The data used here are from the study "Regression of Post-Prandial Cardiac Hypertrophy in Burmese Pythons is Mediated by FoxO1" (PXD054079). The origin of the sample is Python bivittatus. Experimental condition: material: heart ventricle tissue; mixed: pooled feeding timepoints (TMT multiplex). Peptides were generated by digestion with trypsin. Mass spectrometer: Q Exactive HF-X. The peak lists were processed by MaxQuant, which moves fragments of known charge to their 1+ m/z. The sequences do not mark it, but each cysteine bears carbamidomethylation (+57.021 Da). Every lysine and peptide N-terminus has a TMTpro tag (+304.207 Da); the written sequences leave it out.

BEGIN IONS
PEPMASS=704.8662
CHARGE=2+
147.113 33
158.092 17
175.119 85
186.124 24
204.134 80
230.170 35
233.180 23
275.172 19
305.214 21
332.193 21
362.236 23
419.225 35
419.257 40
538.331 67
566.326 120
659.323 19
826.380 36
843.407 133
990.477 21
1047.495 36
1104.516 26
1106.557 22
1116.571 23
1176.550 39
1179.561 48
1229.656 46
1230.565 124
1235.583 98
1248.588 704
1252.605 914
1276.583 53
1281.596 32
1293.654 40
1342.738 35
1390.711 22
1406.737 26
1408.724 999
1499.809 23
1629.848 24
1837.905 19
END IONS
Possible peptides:
#1 GGFPSGGGGQQR, 90%
Mods: only the fixed ones
Elemental formula: C53[13C]7H94N18[15N]2O19
Calculated mass: 1407.7180 Da
Cleavages seen: 6 of 11
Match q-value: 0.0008
Protein: RNA-binding protein FUS (FUS, A0A9F2R5Z7)
Residues: 413-424
Species: Python bivittatus
Observed mass: 1407.718 Da
Assignments: [(175.119, "y1 +R"), (659.323, "y7"), (843.407, "y9 +PS"), (990.477, "y10 +F"), (1047.495, "y11 +G"), (362.236, "b1 +G"), (419.257, "b2 +G"), (566.326, "b3 +F"), (1106.557, "b10"), (158.092, "y1-NH3"), (826.380, "y9-NH3"), (538.331, "a3"), (1408.724, "parent"), (305.214, "intact tag")]